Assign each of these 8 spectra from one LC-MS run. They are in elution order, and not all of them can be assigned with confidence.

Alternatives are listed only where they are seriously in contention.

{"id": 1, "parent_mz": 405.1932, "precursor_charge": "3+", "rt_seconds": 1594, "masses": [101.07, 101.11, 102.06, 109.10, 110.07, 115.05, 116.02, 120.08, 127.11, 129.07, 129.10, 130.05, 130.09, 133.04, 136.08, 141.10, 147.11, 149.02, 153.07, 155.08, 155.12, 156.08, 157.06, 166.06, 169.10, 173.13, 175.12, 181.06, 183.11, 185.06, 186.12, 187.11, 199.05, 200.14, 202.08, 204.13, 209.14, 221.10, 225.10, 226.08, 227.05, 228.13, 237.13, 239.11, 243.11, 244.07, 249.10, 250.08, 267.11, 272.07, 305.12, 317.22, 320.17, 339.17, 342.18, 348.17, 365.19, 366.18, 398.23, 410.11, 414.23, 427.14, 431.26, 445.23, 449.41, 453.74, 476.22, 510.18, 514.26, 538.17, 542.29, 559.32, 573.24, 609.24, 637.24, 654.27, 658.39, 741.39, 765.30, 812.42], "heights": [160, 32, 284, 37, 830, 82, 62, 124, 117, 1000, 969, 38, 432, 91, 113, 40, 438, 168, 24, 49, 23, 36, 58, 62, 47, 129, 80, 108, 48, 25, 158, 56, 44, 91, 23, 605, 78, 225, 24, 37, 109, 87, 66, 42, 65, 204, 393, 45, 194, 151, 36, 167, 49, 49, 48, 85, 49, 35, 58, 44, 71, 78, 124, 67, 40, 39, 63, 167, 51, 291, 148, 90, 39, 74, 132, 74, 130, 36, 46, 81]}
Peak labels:
- 147.11: y1 +K
- 204.13: y2 +G
- 317.22: y3 +L
- 431.26: y4 +N
- 559.32: y5 +Q
- 658.39: y6 +V
- 398.23: y7 2+ +H
- 129.10: y1-H2O
- 130.09: y1-NH3
- 186.12: y2-H2O
- 187.11: y2-NH3
- 414.23: y4-NH3
- 542.29: y5-NH3
- 453.74: y8-H2O 2+
- 272.07: b2-H2O
- 538.17: b4-H2O
- 637.24: b5-H2O
- 765.30: b6-H2O
- 102.06: a1
- 342.18: int VQN
- 348.17: int EHV-H2O
- 365.19: int HVQ
- 366.18: int EHV
- 427.14: int C[+57.0215]EH
- 101.07: Imm-Q
- 101.11: Imm-K
- 110.07: Imm-H
- 133.04: Imm-C(cam)
Proposed peptide: EC[+57.0215]EHVQNLGK [secure, 99%]
Modified residues: carbamidomethylation on C2
Elemental formula: C49H80N16O18S
Precursor mass error: +1.7 ppm
Share of listed intensity explained: 53%
Backbone bonds with an ion: 7 of 9
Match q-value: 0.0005

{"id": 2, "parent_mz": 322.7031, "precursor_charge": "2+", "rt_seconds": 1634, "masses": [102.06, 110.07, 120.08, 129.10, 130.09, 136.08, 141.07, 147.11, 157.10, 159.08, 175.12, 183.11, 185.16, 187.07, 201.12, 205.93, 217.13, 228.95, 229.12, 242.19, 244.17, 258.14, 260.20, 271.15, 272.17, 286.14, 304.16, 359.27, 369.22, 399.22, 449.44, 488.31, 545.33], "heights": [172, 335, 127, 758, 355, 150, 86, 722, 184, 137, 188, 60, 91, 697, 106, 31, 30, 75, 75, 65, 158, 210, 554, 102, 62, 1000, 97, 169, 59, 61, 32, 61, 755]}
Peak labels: none
Proposed peptide: unidentified

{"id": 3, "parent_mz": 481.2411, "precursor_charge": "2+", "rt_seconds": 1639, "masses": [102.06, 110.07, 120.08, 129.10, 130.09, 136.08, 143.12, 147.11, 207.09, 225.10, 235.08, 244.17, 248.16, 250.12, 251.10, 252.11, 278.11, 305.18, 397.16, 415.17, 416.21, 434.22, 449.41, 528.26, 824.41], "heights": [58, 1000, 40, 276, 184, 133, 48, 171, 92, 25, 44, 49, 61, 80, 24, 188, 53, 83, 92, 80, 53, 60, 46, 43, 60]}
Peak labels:
- 147.11: y1 +K
- 248.16: y2 +T
- 305.18: y3 +G
- 434.22: y4 +E
- 824.41: y7 +NYI
- 252.11: b2 +HN
- 415.17: b3 +Y
- 528.26: b4 +I
- 129.10: y1-H2O
- 130.09: y1-NH3
- 416.21: y4-H2O
- 235.08: b2-NH3
- 397.16: b3-H2O
- 250.12: int NY-CO
- 278.11: int NY
- 102.06: Imm-E
- 110.07: Imm-H
- 136.08: Imm-Y
Proposed peptide: HNYIEGTK [secure, 99%]
Modified residues: none
Elemental formula: C42H64N12O14
Precursor mass error: +1.2 ppm
Share of listed intensity explained: 89%
Backbone bonds with an ion: 7 of 7
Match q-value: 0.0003

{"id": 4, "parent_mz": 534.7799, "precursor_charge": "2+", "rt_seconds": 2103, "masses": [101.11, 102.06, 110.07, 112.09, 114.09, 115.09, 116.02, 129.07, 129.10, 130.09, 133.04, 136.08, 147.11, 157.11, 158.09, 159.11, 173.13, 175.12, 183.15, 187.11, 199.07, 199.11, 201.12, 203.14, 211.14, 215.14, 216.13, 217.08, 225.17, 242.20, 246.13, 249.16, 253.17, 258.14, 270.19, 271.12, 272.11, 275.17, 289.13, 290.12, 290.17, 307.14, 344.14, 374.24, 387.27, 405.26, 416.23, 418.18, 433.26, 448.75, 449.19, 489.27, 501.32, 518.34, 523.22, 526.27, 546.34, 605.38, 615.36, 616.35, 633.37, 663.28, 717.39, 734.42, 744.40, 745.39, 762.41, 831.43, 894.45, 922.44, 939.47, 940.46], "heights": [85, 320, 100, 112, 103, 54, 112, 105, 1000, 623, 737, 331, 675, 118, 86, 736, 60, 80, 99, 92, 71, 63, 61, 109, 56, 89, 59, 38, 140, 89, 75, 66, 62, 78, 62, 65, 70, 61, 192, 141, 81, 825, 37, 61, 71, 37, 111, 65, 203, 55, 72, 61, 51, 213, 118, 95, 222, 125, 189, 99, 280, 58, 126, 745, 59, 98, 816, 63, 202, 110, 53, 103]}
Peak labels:
- 147.11: y1 +K
- 307.14: y2 +C[+57.0215]
- 523.22: y4 +SE
- 270.19: b2 +RI
- 433.26: b3 +Y
- 546.34: b4 +L
- 633.37: b5 +S
- 762.41: b6 +E
- 922.44: b7 +C[+57.0215]
- 129.10: y1-H2O
- 130.09: y1-NH3
- 289.13: y2-H2O
- 290.12: y2-NH3
- 418.18: y3-H2O
- 253.17: b2-NH3
- 416.23: b3-NH3
- 615.36: b5-H2O
- 744.40: b6-H2O
- 745.39: b6-NH3
- 242.20: a2
- 405.26: a3
- 518.34: a4
- 605.38: a5
- 734.42: a6
- 894.45: a7
- 526.27: precursor-NH3 2+
- 173.13: int LS-CO
- 199.07: int SE-H2O
- 201.12: int LS
- 217.08: int SE
- 101.11: Imm-K
- 102.06: Imm-E
- 112.09: Imm-R-NH3
- 133.04: Imm-C(cam)
- 136.08: Imm-Y
Proposed peptide: RIYLSEC[+57.0215]K [secure, 99%]
Modified residues: carbamidomethylation on C7
Elemental formula: C46H77N13O14S
Precursor mass error: +1.8 ppm
Share of listed intensity explained: 72%
Backbone bonds with an ion: 6 of 7
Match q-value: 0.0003

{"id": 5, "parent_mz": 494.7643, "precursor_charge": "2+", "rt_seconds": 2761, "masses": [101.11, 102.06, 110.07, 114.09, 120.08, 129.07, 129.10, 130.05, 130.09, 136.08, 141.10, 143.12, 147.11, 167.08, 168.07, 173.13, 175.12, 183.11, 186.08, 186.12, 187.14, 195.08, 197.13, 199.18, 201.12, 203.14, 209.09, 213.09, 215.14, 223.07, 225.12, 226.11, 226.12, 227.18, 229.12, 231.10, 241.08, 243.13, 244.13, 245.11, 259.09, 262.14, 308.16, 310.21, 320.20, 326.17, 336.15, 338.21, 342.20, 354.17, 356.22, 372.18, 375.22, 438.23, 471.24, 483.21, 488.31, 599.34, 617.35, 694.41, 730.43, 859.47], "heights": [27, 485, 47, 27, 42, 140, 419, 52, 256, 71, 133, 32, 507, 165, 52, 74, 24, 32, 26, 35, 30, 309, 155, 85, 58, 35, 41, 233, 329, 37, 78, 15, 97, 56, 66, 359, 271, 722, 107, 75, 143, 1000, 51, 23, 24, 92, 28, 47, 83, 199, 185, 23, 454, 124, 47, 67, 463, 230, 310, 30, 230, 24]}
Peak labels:
- 147.11: y1 +K
- 262.14: y2 +D
- 375.22: y3 +L
- 488.31: y4 +L
- 617.35: y5 +E
- 730.43: y6 +L
- 859.47: y7 +E
- 259.09: b2 +EE
- 372.18: b3 +L
- 129.10: y1-H2O
- 130.09: y1-NH3
- 244.13: y2-H2O
- 245.11: y2-NH3
- 599.34: y5-H2O
- 241.08: b2-H2O
- 354.17: b3-H2O
- 483.21: b4-H2O
- 102.06: a1
- 231.10: a2
- 199.18: int LL-CO
- 201.12: int LD-CO
- 215.14: int EL-CO
- 225.12: int EL-H2O
- 227.18: int LL
- 229.12: int LD
- 243.13: int EL
- 338.21: int LEL-H2O
- 342.20: int LLD
- 356.22: int LEL
- 471.24: int ELLD
- 101.11: Imm-K
Proposed peptide: EELELLDK [secure, 99%]
Modified residues: none
Elemental formula: C43H73N9O17
Precursor mass error: +1.6 ppm
Share of listed intensity explained: 76%
Backbone bonds with an ion: 7 of 7
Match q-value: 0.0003

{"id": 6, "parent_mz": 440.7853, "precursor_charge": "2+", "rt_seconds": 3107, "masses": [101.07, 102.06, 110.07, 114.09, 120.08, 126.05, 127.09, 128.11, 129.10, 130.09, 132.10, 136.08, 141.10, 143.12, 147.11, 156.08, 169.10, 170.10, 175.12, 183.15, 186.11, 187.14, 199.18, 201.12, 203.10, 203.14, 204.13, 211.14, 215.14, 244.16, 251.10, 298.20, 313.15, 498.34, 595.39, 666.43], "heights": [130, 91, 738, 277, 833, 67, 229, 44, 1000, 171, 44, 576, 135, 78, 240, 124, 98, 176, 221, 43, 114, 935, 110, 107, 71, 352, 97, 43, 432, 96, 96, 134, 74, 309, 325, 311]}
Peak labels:
- 175.12: y1 +R
- 498.34: y4 +PLL
- 595.39: y5 +P
- 298.20: y5 2+
- 666.43: y6 +A
- 215.14: b2 +TL
- 187.14: a2
Proposed peptide: TLAPPLLR [secure, 98%]
Modified residues: none
Elemental formula: C41H73N11O10
Precursor mass error: +2.1 ppm
Share of listed intensity explained: 30%
Backbone bonds with an ion: 4 of 7
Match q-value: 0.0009

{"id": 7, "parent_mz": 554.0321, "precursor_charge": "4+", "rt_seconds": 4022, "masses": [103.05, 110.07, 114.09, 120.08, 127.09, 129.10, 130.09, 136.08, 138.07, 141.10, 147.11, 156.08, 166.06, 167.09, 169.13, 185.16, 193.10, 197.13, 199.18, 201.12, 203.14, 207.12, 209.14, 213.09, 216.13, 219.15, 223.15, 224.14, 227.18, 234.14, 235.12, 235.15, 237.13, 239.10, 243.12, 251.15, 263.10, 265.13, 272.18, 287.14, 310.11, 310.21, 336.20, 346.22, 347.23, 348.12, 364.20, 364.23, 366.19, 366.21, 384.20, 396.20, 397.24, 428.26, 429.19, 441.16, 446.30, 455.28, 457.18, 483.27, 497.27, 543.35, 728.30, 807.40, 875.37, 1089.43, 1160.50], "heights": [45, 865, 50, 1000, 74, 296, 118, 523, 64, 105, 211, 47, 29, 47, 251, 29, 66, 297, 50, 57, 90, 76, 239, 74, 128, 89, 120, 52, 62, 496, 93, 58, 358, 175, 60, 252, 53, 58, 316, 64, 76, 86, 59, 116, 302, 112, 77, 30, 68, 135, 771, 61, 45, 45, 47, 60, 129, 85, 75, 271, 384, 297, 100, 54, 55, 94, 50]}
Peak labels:
- 147.11: y1 +K
- 234.14: y2 +S
- 347.23: y3 +I
- 446.30: y4 +V
- 543.35: y5 +P
- 272.18: y5 2+
- 384.20: b3 +FVH
- 483.27: b4 +V
- 129.10: y1-H2O
- 130.09: y1-NH3
- 216.13: y2-H2O
- 366.19: b3-H2O
- 219.15: a2
- 455.28: a4
- 169.13: int VP-CO
- 197.13: int VP
- 201.12: int IS
- 209.14: int VH-CO
- 213.09: int PD
- 237.13: int VH
- 263.10: int FD
- 310.11: int DGH
- 310.21: int PVI
- 336.20: int VHV
- 397.24: int PVIS
- 457.18: int FDGH
- 110.07: Imm-H
- 120.08: Imm-F
Proposed peptide: FVHVPDTFDGHFDGVPVISK [probable, 90%]
Modified residues: none
Elemental formula: C104H149N25O29
Precursor mass error: +1.8 ppm
Share of listed intensity explained: 66%
Backbone bonds with an ion: 7 of 19
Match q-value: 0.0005

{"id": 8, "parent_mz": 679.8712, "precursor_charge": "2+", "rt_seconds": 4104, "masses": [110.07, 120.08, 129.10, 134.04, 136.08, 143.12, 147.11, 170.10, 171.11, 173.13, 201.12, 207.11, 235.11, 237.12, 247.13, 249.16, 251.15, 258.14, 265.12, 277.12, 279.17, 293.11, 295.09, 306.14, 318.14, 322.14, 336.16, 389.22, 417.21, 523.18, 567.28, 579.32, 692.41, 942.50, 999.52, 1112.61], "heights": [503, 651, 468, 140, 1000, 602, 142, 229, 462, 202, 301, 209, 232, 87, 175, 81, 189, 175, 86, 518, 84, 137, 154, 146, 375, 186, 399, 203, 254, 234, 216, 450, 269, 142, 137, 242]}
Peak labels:
- 134.04: y1 +D
- 247.13: y2 +L
- 201.12: b2 +LS
- 258.14: b3 +G
- 579.32: b6 +ALH
- 692.41: b7 +I
- 942.50: b9 +YS
- 1112.61: b11 +LG
- 173.13: a2
- 110.07: Imm-H
- 136.08: Imm-Y
Proposed peptide: LSGALHIYSLGLD [secure, 98%]
Modified residues: none
Elemental formula: C62H99N15O19
Precursor mass error: +2.7 ppm
Share of listed intensity explained: 36%
Backbone bonds with an ion: 7 of 12
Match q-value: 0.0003

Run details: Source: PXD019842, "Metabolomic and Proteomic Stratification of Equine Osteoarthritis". Source species: Equus caballus. Experimental condition: material: synovial fluid; extract: ProteoMiner depleted. Proteolytic enzyme: trypsin. The experiment used Q Exactive as its mass spectrometer.